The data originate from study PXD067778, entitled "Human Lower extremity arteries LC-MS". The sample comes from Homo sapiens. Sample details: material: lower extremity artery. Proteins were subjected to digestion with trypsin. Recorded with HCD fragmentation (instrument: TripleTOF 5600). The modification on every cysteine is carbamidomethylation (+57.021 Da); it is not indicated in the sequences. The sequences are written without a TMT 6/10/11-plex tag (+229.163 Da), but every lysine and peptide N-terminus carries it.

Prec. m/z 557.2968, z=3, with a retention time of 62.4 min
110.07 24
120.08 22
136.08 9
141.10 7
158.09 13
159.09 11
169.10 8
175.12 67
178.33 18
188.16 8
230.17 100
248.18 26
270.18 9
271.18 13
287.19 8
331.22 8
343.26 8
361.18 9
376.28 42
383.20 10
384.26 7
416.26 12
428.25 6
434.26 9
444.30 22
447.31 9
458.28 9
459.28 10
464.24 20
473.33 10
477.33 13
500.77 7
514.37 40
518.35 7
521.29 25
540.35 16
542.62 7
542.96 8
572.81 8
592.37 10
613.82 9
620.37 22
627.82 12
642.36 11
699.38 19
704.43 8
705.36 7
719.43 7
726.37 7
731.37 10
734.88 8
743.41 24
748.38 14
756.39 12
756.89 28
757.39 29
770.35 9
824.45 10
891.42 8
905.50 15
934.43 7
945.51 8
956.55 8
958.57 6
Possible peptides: {"GFSVVADTPELQR and a sodium ion in place of a proton (+21.982 Da), position not fixed by the fragments": "90%"}
Protein: LIM and SH3 domain protein 1 (LASP1, Q14847)
Location: 97-109
Species: Homo sapiens
Precursor neutral mass: 1668.869 Da
Peak annotations:
110.07 24 unassigned
120.08 22 imm F
136.08 9 unassigned
141.10 7 unassigned
158.09 13 y1-NH3
159.09 11 unassigned
169.10 8 unassigned
175.12 67 y1
178.33 18 unassigned
188.16 8 unassigned
230.17 100 intact tag
248.18 26 unassigned
270.18 9 int VVA
271.18 13 unassigned
287.19 8 b1
331.22 8 unassigned
343.26 8 unassigned
361.18 9 unassigned
376.28 42 unassigned
383.20 10 unassigned
384.26 7 unassigned
416.26 12 y3
428.25 6 unassigned
434.26 9 b2
444.30 22 unassigned
447.31 9 unassigned
458.28 9 unassigned
459.28 10 unassigned
464.24 20 unassigned
473.33 10 unassigned
477.33 13 unassigned
500.77 7 unassigned
514.37 40 unassigned
518.35 7 unassigned
521.29 25 b3
540.35 16 unassigned
542.62 7 unassigned
542.96 8 unassigned
572.81 8 unassigned
592.37 10 a4
613.82 9 unassigned
620.37 22 b4
627.82 12 unassigned
642.36 11 y5
699.38 19 unassigned
704.43 8 unassigned
705.36 7 unassigned
719.43 7 b5
726.37 7 y6-NH3
731.37 10 unassigned
734.88 8 unassigned
743.41 24 y6
748.38 14 unassigned
756.39 12 unassigned
756.89 28 unassigned
757.39 29 unassigned
770.35 9 unassigned
824.45 10 unassigned
891.42 8 unassigned
905.50 15 unassigned
934.43 7 y8-NH3
945.51 8 unassigned
956.55 8 unassigned
958.57 6 unassigned